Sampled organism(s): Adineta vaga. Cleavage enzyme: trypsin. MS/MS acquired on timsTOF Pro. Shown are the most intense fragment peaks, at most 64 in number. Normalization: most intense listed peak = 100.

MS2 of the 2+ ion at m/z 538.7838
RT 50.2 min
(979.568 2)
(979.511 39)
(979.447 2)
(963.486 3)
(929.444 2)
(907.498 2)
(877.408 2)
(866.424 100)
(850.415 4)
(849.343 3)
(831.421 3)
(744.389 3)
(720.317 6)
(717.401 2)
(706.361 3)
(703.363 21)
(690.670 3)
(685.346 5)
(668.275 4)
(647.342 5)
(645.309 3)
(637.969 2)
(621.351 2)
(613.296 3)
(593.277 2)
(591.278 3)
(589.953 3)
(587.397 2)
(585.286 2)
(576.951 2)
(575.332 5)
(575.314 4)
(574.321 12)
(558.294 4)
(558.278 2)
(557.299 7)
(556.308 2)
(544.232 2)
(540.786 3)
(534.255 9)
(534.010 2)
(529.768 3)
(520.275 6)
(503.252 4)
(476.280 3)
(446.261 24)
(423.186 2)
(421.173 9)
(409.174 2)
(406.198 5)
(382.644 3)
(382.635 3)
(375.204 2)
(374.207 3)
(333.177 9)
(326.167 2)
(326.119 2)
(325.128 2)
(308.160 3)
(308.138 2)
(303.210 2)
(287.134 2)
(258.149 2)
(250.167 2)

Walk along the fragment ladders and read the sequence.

Precursor m/z 538.7838, charge 2+, neutral mass 1075.553 Da.

y series, reading in from the C-terminus, initial value water plus a proton (19.018):
y? 333.177: +314.159 = tentatively K + W, order unknown
y? 446.261: +113.084 = L/I
y? 574.321: +128.060 = Q
y? 703.363: +129.042 = E
y? 866.424: +163.061 = Y
y? 979.511: +113.087 = L/I
Spacing between the final y ion and MH+: 97.05 = P

Series: b; read from: N-terminus; start: a proton (1.007):
b? 374.207: +373.200 = a gap (residues unknown)
b? 503.252: +129.045 = E
b? 744.389: +241.137 = tentatively L/I + Q, order unknown
Last b -> MH+ - H2O (whole peptide): 314.16 = tentatively K + W, order unknown

Combined: PLYEQL<314.159>. These steps give only the mass of each gap. Leu and Ile weigh the same, so both are written L.

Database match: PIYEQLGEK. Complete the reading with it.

314.159: GEK, 314.159 by calculation
Calculated mass 1075.555 Da; observed 1075.553 Da.

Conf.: confident, 99%
What each peak is: 333.177: y3; 374.207: b3; 406.198: internal IYE; 421.173: internal YEQ; 446.261: y4; 503.252: b4; 534.255: internal IYEQ; 556.308: y5-H2O; 557.299: y5-NH3; 574.321: y5; 613.296: b5-H2O; 685.346: y6-H2O; 703.363: y6; 744.389: b6; 866.424: y7; 979.511: y8